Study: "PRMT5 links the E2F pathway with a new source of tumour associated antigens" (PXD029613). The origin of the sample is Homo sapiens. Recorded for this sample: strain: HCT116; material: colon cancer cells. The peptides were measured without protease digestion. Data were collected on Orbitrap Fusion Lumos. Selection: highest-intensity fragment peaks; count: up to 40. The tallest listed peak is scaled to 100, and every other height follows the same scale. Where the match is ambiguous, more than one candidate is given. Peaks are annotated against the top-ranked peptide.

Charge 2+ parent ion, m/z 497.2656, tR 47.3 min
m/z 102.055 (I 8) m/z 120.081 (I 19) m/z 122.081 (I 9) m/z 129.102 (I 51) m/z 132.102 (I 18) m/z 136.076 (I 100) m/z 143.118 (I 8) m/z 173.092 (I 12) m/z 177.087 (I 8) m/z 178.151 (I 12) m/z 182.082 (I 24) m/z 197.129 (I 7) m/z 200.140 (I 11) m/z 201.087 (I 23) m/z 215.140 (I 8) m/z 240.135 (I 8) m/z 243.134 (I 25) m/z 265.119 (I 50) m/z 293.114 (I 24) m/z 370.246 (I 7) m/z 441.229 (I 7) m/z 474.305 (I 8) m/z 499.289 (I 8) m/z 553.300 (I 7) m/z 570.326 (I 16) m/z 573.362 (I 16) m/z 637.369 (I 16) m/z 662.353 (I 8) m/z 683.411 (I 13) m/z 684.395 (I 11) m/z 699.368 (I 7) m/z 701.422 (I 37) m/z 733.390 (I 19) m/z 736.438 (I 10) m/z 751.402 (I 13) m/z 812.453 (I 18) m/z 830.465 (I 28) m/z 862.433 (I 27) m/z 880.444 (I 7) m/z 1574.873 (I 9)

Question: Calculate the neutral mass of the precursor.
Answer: Multiplying (m/z − 1.00728) by 2 gives a neutral mass of 992.517 Da.

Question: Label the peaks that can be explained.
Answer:
136.076	imm. Y
265.119	a2
701.422	y6
830.465	y7
862.433	b7
243.134	y2-H2O
293.114	b2
201.087	internal AE
733.390	b6
812.453	y7-H2O
132.102	y1
573.362	y5
683.411	y6-H2O
173.092	internal AE-CO
684.395	y6-NH3
662.353	b5
102.055	imm. E
499.289	internal EQKI
370.246	internal QKI

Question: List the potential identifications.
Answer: YEQKIAEL - 99%

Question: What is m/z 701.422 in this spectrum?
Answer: The ion y6 accounts for m/z 701.422: the last 6 residues (QKIAEL), charge 1+.